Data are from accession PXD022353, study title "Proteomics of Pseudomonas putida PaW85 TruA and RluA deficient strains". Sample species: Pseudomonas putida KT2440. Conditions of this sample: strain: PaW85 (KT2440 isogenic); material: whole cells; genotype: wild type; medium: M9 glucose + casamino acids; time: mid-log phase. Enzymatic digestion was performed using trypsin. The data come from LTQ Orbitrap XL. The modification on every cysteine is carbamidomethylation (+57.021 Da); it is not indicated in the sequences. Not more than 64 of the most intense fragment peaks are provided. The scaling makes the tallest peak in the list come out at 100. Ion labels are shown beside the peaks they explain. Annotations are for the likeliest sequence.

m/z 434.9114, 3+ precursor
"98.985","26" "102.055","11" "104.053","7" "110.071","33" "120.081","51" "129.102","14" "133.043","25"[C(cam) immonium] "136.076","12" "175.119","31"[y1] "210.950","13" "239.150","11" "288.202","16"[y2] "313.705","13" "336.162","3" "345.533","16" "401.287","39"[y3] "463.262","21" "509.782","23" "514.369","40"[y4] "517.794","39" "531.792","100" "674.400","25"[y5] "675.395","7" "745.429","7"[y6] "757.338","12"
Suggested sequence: QSAVTAACLLLR (prob. 0.99)
Calculated mass: 1301.7126 Da; Precursor error: -0.1 ppm; Bonds covered: 6 of 11; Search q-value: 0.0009; Protein match: Glycosyl transferase, group 2 family protein (PP_1792, Q88LY4); Protein positions: 670-681; Residues whose order the peaks leave open: Q1-A6